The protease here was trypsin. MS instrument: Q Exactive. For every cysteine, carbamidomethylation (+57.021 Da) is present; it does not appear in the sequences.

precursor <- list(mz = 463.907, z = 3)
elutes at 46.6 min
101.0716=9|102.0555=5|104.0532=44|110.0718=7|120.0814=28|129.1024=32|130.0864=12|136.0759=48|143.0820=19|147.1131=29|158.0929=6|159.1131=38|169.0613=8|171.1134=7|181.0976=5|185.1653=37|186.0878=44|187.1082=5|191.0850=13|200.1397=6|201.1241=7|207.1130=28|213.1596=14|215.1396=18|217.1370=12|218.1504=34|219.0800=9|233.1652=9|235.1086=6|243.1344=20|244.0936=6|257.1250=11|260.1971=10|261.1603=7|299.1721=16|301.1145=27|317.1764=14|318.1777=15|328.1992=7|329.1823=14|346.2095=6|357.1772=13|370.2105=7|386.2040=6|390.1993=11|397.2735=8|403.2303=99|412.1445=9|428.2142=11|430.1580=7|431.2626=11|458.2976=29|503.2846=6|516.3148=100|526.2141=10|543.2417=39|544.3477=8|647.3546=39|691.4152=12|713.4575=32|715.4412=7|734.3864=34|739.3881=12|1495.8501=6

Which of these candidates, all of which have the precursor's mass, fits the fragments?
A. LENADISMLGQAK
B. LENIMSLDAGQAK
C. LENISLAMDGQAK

Candidate A, LENADISMLGQAK. How many b and y ions match? 11 for A, 6 for B and 6 for C.

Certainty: 0.99
Peaks accounted for: 516.31 is y5 | 403.23 is y4 | 104.05 is imm M | 186.09 is NA internal | 543.24 is b5 | 647.35 is y6 | 734.39 is y7 | 218.15 is y2 | 129.10 is y1-H2O | 147.11 is y1 | 301.11 is NAD internal | 243.13 is b2 | 215.14 is a2 | 299.17 is LGQ internal | 329.18 is a3 | 191.09 is SM-CO internal | 357.18 is b3 | 130.09 is y1-NH3 | 428.21 is b4 | 257.13 is GQA internal | 526.21 is b5-NH3 | 219.08 is SM internal | 101.07 is imm Q | 370.21 is LGQA internal | 201.12 is y2-NH3 | 328.20 is y3-H2O | 171.11 is LG internal | 430.16 is ENAD internal | 346.21 is y3 | 386.20 is y4-NH3 | 158.09 is NA-CO internal | 244.09 is EN internal | 200.14 is y2-H2O | 102.06 is imm E